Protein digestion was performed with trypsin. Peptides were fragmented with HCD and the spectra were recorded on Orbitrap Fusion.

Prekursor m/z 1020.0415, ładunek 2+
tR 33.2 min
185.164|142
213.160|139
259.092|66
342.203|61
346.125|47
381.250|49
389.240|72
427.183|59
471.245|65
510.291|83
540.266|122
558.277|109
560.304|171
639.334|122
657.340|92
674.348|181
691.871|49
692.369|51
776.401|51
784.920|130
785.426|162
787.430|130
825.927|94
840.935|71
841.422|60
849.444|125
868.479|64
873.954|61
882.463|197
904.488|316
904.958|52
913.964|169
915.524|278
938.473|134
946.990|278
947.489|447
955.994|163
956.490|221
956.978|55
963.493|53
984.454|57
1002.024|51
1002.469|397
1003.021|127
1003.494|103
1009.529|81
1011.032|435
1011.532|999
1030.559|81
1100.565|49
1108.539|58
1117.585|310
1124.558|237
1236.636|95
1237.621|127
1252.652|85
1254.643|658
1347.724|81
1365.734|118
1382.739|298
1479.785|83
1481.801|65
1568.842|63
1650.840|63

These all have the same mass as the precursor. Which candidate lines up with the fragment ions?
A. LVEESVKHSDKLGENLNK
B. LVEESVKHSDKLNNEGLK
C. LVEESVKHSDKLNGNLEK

C, namely LVEESVKHSDKLNGNLEK.

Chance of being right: 99%
Ion assignments: 389.240 [y3], 560.304 [y5], 674.348 [y6], 787.430 [y7], 915.524 [y8], 1030.559 [y9], 1117.585 [y10], 1254.643 [y11], 1382.739 [y12], 691.871 [y12^2+], 1481.801 [y13], 1568.842 [y14], 784.920 [y14^2+], 849.444 [y15^2+], 913.964 [y16^2+], 963.493 [y17^2+], 213.160 [b2], 342.203 [b3], 471.245 [b4], 558.277 [b5], 657.340 [b6], 1009.529 [b9], 1124.558 [b10], 1252.652 [b11], 1365.734 [b12], 1479.785 [b13], 1650.840 [b15], 825.927 [b15^2+], 882.463 [b16^2+], 946.990 [b17^2+], 1100.565 [y10-NH3], 1236.636 [y11-H2O], 1237.621 [y11-NH3], 776.401 [y14-NH3^2+], 840.935 [y15-NH3^2+], 904.958 [y16-H2O^2+], 540.266 [b5-H2O], 639.334 [b6-H2O], 904.488 [b8-H2O], 1347.724 [b12-H2O], 873.954 [b16-NH3^2+], 938.473 [b17-NH3^2+], 185.164 [a2], 1011.032 [parent-H2O^2+], 1011.532 [parent-NH3^2+], 259.092 [EE internal], 346.125 [EES internal], 692.369 [y12^2+ M+1], 785.426 [y14^2+ M+1], 947.489 [b17^2+ M+1]